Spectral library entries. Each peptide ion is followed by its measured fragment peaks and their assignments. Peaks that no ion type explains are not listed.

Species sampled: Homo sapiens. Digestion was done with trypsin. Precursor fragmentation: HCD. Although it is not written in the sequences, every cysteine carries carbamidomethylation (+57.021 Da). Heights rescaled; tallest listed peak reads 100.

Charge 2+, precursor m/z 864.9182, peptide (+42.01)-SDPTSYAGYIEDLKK
129.10 18 y1-H2O
136.08 13 imm(Y)
147.11 11 y1
171.11 23 int PT-CO
181.10 12 int PT-H2O
199.11 24 int PT
227.07 12 b2-H2O
275.21 11 y2
314.13 12 a3
342.13 18 b3
388.29 17 y3
425.17 21 b4-H2O
443.18 24 b4
503.32 17 y4
512.20 41 b5-H2O
632.36 24 y5
675.26 29 b6-H2O
742.88 92 y13++
745.44 18 y6
908.51 13 y7
965.53 85 y8
1036.57 100 y9
1199.63 51 y10
1286.66 43 y11
1387.70 19 y12
Est. probability: 99%

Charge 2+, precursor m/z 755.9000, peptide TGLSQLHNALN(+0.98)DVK
129.10 34 y1-H2O
130.09 20 y1-NH3
147.11 44 y1
228.17 10 y2-H2O
246.18 100 y2
272.16 16 b3
341.18 8 b4-H2O
359.20 10 b4
361.21 29 y3
436.23 8 int LHNA
469.24 9 b5-H2O
476.24 57 y4
487.26 5 b5
589.32 12 y5
600.34 10 b6
620.32 29 y11++
660.37 15 y6
676.87 10 y12++
737.40 20 b7
746.90 16 prec-H2O++
747.40 20 prec-NH3++
774.41 36 y7
851.45 12 b8
911.46 49 y8
922.48 26 b9
1024.55 24 y9
1035.57 38 b10
1150.60 15 b11
1239.65 12 y11
1248.60 9 b12-NH3
1265.62 44 b12
1364.71 11 b13
Est. probability: 99%